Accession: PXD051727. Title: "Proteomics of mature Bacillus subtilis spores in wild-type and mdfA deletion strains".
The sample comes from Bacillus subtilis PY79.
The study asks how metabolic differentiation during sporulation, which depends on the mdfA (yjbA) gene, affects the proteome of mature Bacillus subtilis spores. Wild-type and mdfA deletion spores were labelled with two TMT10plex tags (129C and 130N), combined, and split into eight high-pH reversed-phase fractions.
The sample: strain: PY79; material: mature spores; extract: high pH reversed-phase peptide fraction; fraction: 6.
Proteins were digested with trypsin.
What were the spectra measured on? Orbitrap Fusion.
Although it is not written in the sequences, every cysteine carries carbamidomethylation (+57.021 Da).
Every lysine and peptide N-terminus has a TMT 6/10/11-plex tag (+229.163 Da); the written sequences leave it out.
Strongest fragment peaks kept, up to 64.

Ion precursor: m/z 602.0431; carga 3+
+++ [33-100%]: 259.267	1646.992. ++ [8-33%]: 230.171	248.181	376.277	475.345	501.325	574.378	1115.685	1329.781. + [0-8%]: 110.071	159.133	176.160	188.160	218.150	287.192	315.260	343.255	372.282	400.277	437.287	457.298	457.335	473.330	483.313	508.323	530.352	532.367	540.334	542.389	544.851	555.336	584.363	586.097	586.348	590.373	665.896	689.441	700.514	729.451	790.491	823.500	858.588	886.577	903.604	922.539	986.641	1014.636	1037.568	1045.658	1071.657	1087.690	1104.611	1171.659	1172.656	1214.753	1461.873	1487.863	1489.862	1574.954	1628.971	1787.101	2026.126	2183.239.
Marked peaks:
- cleaved tag, 230.171
- a1, 315.260
- b1, 343.255
- y1, 376.277
- y2-H2O, 457.335
- y2, 475.345
- y3, 590.373
- y4, 689.441
- b2, 700.514
- y5, 790.491
- a4, 858.588
- b4, 886.577
- a5, 986.641
- b5, 1014.636
- a6, 1087.690
- y8, 1104.611
- b6, 1115.685
- b7, 1214.753
- b8, 1329.781
- y9, 1461.873
Matches: {"IKGEQTVDVK": "99%"}
Modifications: only the fixed ones
Elemental formula: C72[13C]12H145N16[15N]3O23
Monoisotopic mass: 1803.1074 Da
Precursor error: +0.0 ppm
Matched intensity: 33%
Backbone bonds with an ion: 8 of 9
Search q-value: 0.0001
Protein match: Putative efflux system component YhbJ (yhbJ, O31593)
Location: 88-97
Species: Bacillus subtilis
Neutral mass: 1803.107 Da
Stretches of unproven order: G3-E4